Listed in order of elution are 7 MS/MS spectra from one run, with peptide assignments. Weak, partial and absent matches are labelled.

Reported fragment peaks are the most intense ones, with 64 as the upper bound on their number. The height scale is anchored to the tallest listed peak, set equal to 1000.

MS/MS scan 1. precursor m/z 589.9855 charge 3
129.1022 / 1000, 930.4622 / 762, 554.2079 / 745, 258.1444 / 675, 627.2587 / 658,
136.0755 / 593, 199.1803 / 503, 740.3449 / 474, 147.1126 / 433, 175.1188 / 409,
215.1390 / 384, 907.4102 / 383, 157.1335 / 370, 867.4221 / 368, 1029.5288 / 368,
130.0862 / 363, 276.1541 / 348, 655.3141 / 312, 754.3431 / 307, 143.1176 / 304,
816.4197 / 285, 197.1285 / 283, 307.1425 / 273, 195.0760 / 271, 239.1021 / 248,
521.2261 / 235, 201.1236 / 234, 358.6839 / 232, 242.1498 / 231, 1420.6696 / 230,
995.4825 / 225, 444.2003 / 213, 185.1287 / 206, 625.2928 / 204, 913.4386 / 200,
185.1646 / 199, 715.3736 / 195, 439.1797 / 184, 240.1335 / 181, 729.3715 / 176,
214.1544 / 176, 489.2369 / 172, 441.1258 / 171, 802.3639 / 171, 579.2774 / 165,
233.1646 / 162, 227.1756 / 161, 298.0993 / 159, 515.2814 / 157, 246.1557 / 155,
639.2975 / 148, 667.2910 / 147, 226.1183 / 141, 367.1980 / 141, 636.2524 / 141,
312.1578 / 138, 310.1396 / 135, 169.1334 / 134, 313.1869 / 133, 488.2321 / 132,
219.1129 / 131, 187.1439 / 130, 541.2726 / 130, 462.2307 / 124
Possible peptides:
  ILQINKDDVTALHC[Carbamidomethyl]K (confidence 0.90)
Modifications: carbamidomethylation on C14
Calculated mass: 1766.9349 Da
Intensity explained: 18%
Backbone bonds with an ion: 5 of 14
Protein match: Signal recognition particle subunit SRP72 (SRP72, O76094)
Interpreted peaks:
129.1022 / 1000 "y1-H2O+", 930.4622 / 762 "?", 554.2079 / 745 "?", 258.1444 / 675 "?", 627.2587 / 658 "?",
136.0755 / 593 "?", 199.1803 / 503 "a2+", 740.3449 / 474 "?", 147.1126 / 433 "y1+", 175.1188 / 409 "?",
215.1390 / 384 "?", 907.4102 / 383 "?", 157.1335 / 370 "?", 867.4221 / 368 "?", 1029.5288 / 368 "?",
130.0862 / 363 "y1-NH3+", 276.1541 / 348 "?", 655.3141 / 312 "?", 754.3431 / 307 "?", 143.1176 / 304 "?",
816.4197 / 285 "?", 197.1285 / 283 "?", 307.1425 / 273 "y2+", 195.0760 / 271 "?", 239.1021 / 248 "?",
521.2261 / 235 "?", 201.1236 / 234 "?", 358.6839 / 232 "?", 242.1498 / 231 "?", 1420.6696 / 230 "?",
995.4825 / 225 "?", 444.2003 / 213 "y3+", 185.1287 / 206 "?", 625.2928 / 204 "?", 913.4386 / 200 "?",
185.1646 / 199 "?", 715.3736 / 195 "?", 439.1797 / 184 "?", 240.1335 / 181 "?", 729.3715 / 176 "y6+",
214.1544 / 176 "?", 489.2369 / 172 "?", 441.1258 / 171 "?", 802.3639 / 171 "?", 579.2774 / 165 "?",
233.1646 / 162 "?", 227.1756 / 161 "b2+", 298.0993 / 159 "?", 515.2814 / 157 "?", 246.1557 / 155 "?",
639.2975 / 148 "?", 667.2910 / 147 "?", 226.1183 / 141 "?", 367.1980 / 141 "?", 636.2524 / 141 "?",
312.1578 / 138 "?", 310.1396 / 135 "?", 169.1334 / 134 "?", 313.1869 / 133 "?", 488.2321 / 132 "?",
219.1129 / 131 "?", 187.1439 / 130 "?", 541.2726 / 130 "?", 462.2307 / 124 "?"

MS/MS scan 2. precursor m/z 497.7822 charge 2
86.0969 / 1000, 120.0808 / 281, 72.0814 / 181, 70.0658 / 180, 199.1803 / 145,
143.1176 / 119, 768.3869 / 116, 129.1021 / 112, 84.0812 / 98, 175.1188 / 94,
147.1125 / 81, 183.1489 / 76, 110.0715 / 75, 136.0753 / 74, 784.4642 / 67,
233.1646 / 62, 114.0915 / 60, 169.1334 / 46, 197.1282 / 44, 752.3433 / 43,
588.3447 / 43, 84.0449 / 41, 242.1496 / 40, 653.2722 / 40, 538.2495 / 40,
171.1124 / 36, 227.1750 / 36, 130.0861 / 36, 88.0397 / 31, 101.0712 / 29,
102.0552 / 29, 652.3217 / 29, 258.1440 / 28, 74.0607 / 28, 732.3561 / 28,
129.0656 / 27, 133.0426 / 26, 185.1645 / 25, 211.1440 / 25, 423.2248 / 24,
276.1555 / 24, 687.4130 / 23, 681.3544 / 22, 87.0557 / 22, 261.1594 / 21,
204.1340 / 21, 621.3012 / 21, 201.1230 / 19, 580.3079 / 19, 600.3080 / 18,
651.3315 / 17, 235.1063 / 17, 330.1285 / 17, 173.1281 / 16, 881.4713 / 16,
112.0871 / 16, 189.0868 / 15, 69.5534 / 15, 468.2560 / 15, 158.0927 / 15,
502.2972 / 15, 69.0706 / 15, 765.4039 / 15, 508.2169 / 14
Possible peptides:
  LLSTYLER (confidence 0.95)
Modifications: none
Calculated mass: 993.5495 Da
Intensity explained: 41%
Backbone bonds with an ion: 5 of 7
Protein match: Nuclear pore complex protein Nup160 (NUP160, Q12769)
Interpreted peaks:
86.0969 / 1000 "immonium L/I", 120.0808 / 281 "?", 72.0814 / 181 "?", 70.0658 / 180 "?", 199.1803 / 145 "a2+",
143.1176 / 119 "?", 768.3869 / 116 "y6+", 129.1021 / 112 "?", 84.0812 / 98 "?", 175.1188 / 94 "y1+",
147.1125 / 81 "?", 183.1489 / 76 "?", 110.0715 / 75 "?", 136.0753 / 74 "immonium Y", 784.4642 / 67 "?",
233.1646 / 62 "?", 114.0915 / 60 "?", 169.1334 / 46 "?", 197.1282 / 44 "?", 752.3433 / 43 "?",
588.3447 / 43 "?", 84.0449 / 41 "immonium E-H2O", 242.1496 / 40 "?", 653.2722 / 40 "?", 538.2495 / 40 "?",
171.1124 / 36 "?", 227.1750 / 36 "b2+", 130.0861 / 36 "?", 88.0397 / 31 "?", 101.0712 / 29 "?",
102.0552 / 29 "immonium E", 652.3217 / 29 "?", 258.1440 / 28 "?", 74.0607 / 28 "immonium T", 732.3561 / 28 "?",
129.0656 / 27 "?", 133.0426 / 26 "?", 185.1645 / 25 "?", 211.1440 / 25 "?", 423.2248 / 24 "?",
276.1555 / 24 "?", 687.4130 / 23 "?", 681.3544 / 22 "y5+", 87.0557 / 22 "?", 261.1594 / 21 "?",
204.1340 / 21 "?", 621.3012 / 21 "?", 201.1230 / 19 "?", 580.3079 / 19 "y4+", 600.3080 / 18 "?",
651.3315 / 17 "?", 235.1063 / 17 "?", 330.1285 / 17 "?", 173.1281 / 16 "?", 881.4713 / 16 "y7+",
112.0871 / 16 "immonium R-NH3", 189.0868 / 15 "?", 69.5534 / 15 "?", 468.2560 / 15 "?", 158.0927 / 15 "y1-NH3+",
502.2972 / 15 "?", 69.0706 / 15 "?", 765.4039 / 15 "?", 508.2169 / 14 "?"
Another precursor seems to contribute: AGLVDDFEK, 2+, precursor 497.25. Ions: b2+ 129.0656, y1+ 147.1125, b3+ 242.1496, y2+ 276.1555, y3+ 423.2248, y4+ 538.2495, y5+ 653.2722, y6+ 752.3433

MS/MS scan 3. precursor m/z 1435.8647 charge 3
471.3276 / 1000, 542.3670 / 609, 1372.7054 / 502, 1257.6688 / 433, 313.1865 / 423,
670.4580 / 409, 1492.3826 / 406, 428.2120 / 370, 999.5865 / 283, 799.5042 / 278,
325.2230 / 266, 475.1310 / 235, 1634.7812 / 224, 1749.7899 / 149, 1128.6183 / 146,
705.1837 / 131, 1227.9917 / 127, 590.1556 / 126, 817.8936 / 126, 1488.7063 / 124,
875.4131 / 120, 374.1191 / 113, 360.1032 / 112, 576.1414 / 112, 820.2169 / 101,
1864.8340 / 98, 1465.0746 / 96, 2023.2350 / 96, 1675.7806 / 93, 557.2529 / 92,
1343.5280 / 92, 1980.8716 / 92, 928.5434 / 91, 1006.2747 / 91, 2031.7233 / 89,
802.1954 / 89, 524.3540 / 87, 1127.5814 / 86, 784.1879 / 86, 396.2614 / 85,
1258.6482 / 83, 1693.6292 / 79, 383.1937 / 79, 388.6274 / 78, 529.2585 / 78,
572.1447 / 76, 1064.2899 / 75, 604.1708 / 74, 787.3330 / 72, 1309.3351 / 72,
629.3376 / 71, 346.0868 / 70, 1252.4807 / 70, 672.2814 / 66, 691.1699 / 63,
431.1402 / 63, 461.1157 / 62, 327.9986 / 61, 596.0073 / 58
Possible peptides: no peptide assigned

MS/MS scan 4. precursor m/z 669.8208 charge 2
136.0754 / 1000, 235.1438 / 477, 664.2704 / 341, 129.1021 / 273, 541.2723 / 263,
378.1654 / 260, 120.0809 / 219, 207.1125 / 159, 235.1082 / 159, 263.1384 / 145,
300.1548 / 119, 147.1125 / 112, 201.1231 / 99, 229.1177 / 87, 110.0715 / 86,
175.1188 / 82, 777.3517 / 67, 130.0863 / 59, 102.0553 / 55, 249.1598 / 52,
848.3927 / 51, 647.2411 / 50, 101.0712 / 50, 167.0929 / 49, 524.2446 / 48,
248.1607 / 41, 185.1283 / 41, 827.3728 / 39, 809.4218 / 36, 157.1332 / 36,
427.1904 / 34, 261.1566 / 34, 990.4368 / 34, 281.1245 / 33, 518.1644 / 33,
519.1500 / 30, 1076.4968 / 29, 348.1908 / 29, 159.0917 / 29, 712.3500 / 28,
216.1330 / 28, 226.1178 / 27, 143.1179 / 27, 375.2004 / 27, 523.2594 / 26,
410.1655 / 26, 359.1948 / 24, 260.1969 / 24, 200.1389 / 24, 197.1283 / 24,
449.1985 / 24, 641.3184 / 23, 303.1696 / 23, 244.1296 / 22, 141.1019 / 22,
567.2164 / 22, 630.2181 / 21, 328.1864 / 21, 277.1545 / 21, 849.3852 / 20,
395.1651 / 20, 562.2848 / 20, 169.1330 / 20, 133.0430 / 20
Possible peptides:
  YALYDATYETK selected as M+1 (confidence 0.90)
Modifications: none
Calculated mass: 1336.6187 Da
Intensity explained: 38%
Backbone bonds with an ion: 7 of 10
Interpreted peaks:
136.0754 / 1000 "immonium Y", 235.1438 / 477 "?", 664.2704 / 341 "?", 129.1021 / 273 "y1-H2O+", 541.2723 / 263 "?",
378.1654 / 260 "?", 120.0809 / 219 "?", 207.1125 / 159 "a2+", 235.1082 / 159 "b2+", 263.1384 / 145 "?",
300.1548 / 119 "?", 147.1125 / 112 "y1+", 201.1231 / 99 "?", 229.1177 / 87 "?", 110.0715 / 86 "?",
175.1188 / 82 "?", 777.3517 / 67 "?", 130.0863 / 59 "y1-NH3+", 102.0553 / 55 "immonium E", 249.1598 / 52 "?",
848.3927 / 51 "?", 647.2411 / 50 "?", 101.0712 / 50 "?", 167.0929 / 49 "?", 524.2446 / 48 "?",
248.1607 / 41 "y2+", 185.1283 / 41 "?", 827.3728 / 39 "y7+", 809.4218 / 36 "?", 157.1332 / 36 "?",
427.1904 / 34 "?", 261.1566 / 34 "?", 990.4368 / 34 "y8+", 281.1245 / 33 "?", 518.1644 / 33 "?",
519.1500 / 30 "?", 1076.4968 / 29 "?", 348.1908 / 29 "b3+", 159.0917 / 29 "?", 712.3500 / 28 "y6+",
216.1330 / 28 "?", 226.1178 / 27 "?", 143.1179 / 27 "?", 375.2004 / 27 "?", 523.2594 / 26 "?",
410.1655 / 26 "?", 359.1948 / 24 "y3-H2O+", 260.1969 / 24 "?", 200.1389 / 24 "?", 197.1283 / 24 "?",
449.1985 / 24 "?", 641.3184 / 23 "y5+", 303.1696 / 23 "?", 244.1296 / 22 "?", 141.1019 / 22 "?",
567.2164 / 22 "?", 630.2181 / 21 "?", 328.1864 / 21 "?", 277.1545 / 21 "?", 849.3852 / 20 "?",
395.1651 / 20 "?", 562.2848 / 20 "?", 169.1330 / 20 "?", 133.0430 / 20 "?"

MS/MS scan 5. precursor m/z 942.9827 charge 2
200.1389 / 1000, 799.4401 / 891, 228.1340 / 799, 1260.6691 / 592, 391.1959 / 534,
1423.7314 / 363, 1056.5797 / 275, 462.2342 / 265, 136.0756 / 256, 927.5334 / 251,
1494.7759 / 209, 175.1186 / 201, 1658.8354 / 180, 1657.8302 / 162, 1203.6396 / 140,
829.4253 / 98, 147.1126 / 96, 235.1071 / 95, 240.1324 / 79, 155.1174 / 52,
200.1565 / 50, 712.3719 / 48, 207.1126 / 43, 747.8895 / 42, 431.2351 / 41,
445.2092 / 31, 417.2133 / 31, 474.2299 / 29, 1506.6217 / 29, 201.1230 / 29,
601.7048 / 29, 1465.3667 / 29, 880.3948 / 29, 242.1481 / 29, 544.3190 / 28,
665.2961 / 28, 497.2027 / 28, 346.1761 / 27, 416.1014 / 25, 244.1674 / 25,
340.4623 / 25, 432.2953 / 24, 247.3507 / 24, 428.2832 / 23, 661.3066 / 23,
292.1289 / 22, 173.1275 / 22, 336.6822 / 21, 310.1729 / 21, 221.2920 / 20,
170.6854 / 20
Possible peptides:
  LNYAENLLRHKENDR (confidence 0.40)
Interpreted peaks:
200.1389 / 1000 "a2+", 799.4401 / 891 "?", 228.1340 / 799 "b2+", 1260.6691 / 592 "?", 391.1959 / 534 "b3+",
1423.7314 / 363 "y11+", 1056.5797 / 275 "?", 462.2342 / 265 "b4+", 136.0756 / 256 "immonium Y", 927.5334 / 251 "?",
1494.7759 / 209 "y12+", 175.1186 / 201 "y1+", 1658.8354 / 180 "y13+ M+1", 1657.8302 / 162 "y13+", 1203.6396 / 140 "?",
829.4253 / 98 "y13++", 147.1126 / 96 "?", 235.1071 / 95 "int YA", 240.1324 / 79 "?", 155.1174 / 52 "?",
200.1565 / 50 "?", 712.3719 / 48 "y11++", 207.1126 / 43 "int YA-CO", 747.8895 / 42 "y12++", 431.2351 / 41 "?",
445.2092 / 31 "b4-NH3+", 417.2133 / 31 "?", 474.2299 / 29 "?", 1506.6217 / 29 "?", 201.1230 / 29 "?",
601.7048 / 29 "?", 1465.3667 / 29 "?", 880.3948 / 29 "?", 242.1481 / 29 "?", 544.3190 / 28 "?",
665.2961 / 28 "?", 497.2027 / 28 "?", 346.1761 / 27 "?", 416.1014 / 25 "?", 244.1674 / 25 "?",
340.4623 / 25 "?", 432.2953 / 24 "?", 247.3507 / 24 "?", 428.2832 / 23 "?", 661.3066 / 23 "?",
292.1289 / 22 "?", 173.1275 / 22 "?", 336.6822 / 21 "?", 310.1729 / 21 "?", 221.2920 / 20 "?",
170.6854 / 20 "?"

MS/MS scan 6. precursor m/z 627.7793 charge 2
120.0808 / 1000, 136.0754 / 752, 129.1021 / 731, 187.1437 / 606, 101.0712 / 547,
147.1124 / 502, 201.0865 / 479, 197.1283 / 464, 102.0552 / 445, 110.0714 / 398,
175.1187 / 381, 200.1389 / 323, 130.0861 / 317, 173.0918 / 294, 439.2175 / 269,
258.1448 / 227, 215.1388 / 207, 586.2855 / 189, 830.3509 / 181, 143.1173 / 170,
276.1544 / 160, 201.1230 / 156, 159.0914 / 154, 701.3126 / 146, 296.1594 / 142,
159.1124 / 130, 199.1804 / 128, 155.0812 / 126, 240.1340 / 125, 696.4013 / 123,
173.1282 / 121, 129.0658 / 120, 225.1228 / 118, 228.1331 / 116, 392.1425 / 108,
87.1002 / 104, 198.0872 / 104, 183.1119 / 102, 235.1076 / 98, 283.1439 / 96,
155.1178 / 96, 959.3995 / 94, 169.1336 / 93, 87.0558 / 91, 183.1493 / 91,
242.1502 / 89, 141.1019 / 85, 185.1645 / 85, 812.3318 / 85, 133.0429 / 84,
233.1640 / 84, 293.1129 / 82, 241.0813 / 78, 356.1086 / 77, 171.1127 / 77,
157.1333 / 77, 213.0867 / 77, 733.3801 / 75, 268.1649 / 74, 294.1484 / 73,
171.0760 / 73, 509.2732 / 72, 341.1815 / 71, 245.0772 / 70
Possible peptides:
  [Gln->pyro-Glu]-QIAEEDFYEK (confidence 0.99)
Modifications: cyclisation to pyroglutamate on the N-terminus
Calculated mass: 1253.5452 Da
Intensity explained: 50%
Backbone bonds with an ion: 8 of 9
Protein match: DNA replication licensing factor MCM7 (MCM7, P33993)
Interpreted peaks:
120.0808 / 1000 "immonium F", 136.0754 / 752 "immonium Y", 129.1021 / 731 "y1-H2O+", 187.1437 / 606 "?", 101.0712 / 547 "immonium Q",
147.1124 / 502 "y1+", 201.0865 / 479 "?", 197.1283 / 464 "a2+", 102.0552 / 445 "immonium E", 110.0714 / 398 "?",
175.1187 / 381 "?", 200.1389 / 323 "?", 130.0861 / 317 "y1-NH3+", 173.0918 / 294 "?", 439.2175 / 269 "y3+",
258.1448 / 227 "y2-H2O+", 215.1388 / 207 "?", 586.2855 / 189 "y4+", 830.3509 / 181 "y6+", 143.1173 / 170 "?",
276.1544 / 160 "y2+", 201.1230 / 156 "?", 159.0914 / 154 "?", 701.3126 / 146 "y5+", 296.1594 / 142 "b3+",
159.1124 / 130 "?", 199.1804 / 128 "?", 155.0812 / 126 "?", 240.1340 / 125 "?", 696.4013 / 123 "?",
173.1282 / 121 "?", 129.0658 / 120 "?", 225.1228 / 118 "b2+", 228.1331 / 116 "?", 392.1425 / 108 "int EDF",
87.1002 / 104 "?", 198.0872 / 104 "?", 183.1119 / 102 "?", 235.1076 / 98 "?", 283.1439 / 96 "?",
155.1178 / 96 "?", 959.3995 / 94 "y7+", 169.1336 / 93 "?", 87.0558 / 91 "?", 183.1493 / 91 "?",
242.1502 / 89 "?", 141.1019 / 85 "?", 185.1645 / 85 "?", 812.3318 / 85 "?", 133.0429 / 84 "?",
233.1640 / 84 "?", 293.1129 / 82 "?", 241.0813 / 78 "?", 356.1086 / 77 "?", 171.1127 / 77 "?",
157.1333 / 77 "?", 213.0867 / 77 "?", 733.3801 / 75 "?", 268.1649 / 74 "a3+", 294.1484 / 73 "?",
171.0760 / 73 "?", 509.2732 / 72 "?", 341.1815 / 71 "?", 245.0772 / 70 "?"

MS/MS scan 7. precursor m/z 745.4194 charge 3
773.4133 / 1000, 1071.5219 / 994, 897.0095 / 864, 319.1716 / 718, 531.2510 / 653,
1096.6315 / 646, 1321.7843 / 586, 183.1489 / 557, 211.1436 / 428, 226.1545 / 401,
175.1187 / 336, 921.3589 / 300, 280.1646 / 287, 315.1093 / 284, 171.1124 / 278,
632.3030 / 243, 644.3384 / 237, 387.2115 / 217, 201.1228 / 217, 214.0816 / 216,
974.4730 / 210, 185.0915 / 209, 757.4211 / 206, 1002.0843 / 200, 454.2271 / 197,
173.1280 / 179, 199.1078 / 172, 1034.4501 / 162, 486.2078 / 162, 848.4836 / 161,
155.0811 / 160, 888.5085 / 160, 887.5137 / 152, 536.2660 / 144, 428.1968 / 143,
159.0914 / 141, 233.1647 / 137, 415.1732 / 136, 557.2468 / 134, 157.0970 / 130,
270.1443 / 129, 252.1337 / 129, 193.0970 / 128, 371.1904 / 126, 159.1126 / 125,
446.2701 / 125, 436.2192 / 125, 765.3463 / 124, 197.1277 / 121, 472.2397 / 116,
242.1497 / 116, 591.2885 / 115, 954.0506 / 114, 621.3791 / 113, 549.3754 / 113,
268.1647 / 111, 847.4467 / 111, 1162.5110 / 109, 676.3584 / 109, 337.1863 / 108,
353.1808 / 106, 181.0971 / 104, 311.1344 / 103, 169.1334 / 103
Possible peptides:
  GSSPLPTATTPKPLIPTEASIR (confidence 0.90)
Modifications: none
Calculated mass: 2233.2318 Da
Intensity explained: 34%
Backbone bonds with an ion: 9 of 21
Protein match: Protein misato homolog 1 (MSTO1, Q9BUK6)
Interpreted peaks:
773.4133 / 1000 "y7+", 1071.5219 / 994 "?", 897.0095 / 864 "y17++", 319.1716 / 718 "?", 531.2510 / 653 "?",
1096.6315 / 646 "y10+", 1321.7843 / 586 "y12+", 183.1489 / 557 "?", 211.1436 / 428 "?", 226.1545 / 401 "?",
175.1187 / 336 "y1+", 921.3589 / 300 "?", 280.1646 / 287 "?", 315.1093 / 284 "?", 171.1124 / 278 "?",
632.3030 / 243 "?", 644.3384 / 237 "?", 387.2115 / 217 "y7++", 201.1228 / 217 "?", 214.0816 / 216 "b3-H2O+",
974.4730 / 210 "?", 185.0915 / 209 "?", 757.4211 / 206 "?", 1002.0843 / 200 "y19++", 454.2271 / 197 "?",
173.1280 / 179 "?", 199.1078 / 172 "?", 1034.4501 / 162 "?", 486.2078 / 162 "?", 848.4836 / 161 "y16++",
155.0811 / 160 "?", 888.5085 / 160 "y17-NH3++", 887.5137 / 152 "?", 536.2660 / 144 "?", 428.1968 / 143 "?",
159.0914 / 141 "?", 233.1647 / 137 "?", 415.1732 / 136 "?", 557.2468 / 134 "?", 157.0970 / 130 "?",
270.1443 / 129 "int PTA", 252.1337 / 129 "int PTA-H2O", 193.0970 / 128 "?", 371.1904 / 126 "int PTAT", 159.1126 / 125 "?",
446.2701 / 125 "y4+", 436.2192 / 125 "?", 765.3463 / 124 "?", 197.1277 / 121 "?", 472.2397 / 116 "int PTATT",
242.1497 / 116 "?", 591.2885 / 115 "?", 954.0506 / 114 "?", 621.3791 / 113 "?", 549.3754 / 113 "int PKPLI",
268.1647 / 111 "?", 847.4467 / 111 "?", 1162.5110 / 109 "?", 676.3584 / 109 "y6+", 337.1863 / 108 "?",
353.1808 / 106 "?", 181.0971 / 104 "?", 311.1344 / 103 "b4-H2O+", 169.1334 / 103 "?"
Another precursor seems to contribute: YNHAAC[Carbamidomethyl]FGLQPGC[Carbamidomethyl]LLPDGSR, 3+, precursor 745.02. Ions: y3+ 319.1716, b3+ 415.1732, b4+ 486.2078, y5+ 531.2510, b5+ 557.2468, y6+ 644.3384, y7+ 757.4211, b8+ 921.3589, y9+ 974.4730, b9+ 1034.4501, y10+ 1071.5219, b10+ 1162.5110

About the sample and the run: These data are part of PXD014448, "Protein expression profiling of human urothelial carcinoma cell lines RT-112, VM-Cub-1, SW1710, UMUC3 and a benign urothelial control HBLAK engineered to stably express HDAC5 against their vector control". Organism(s): Homo sapiens. Sample details: strain: UM-UC-3; material: cultured cells; genotype: empty vector control; health: urothelial carcinoma; medium: DMEM GlutaMAX with 10% fetal calf serum. Digested with trypsin. The instrument was Q Exactive, and the fragmentation method was HCD.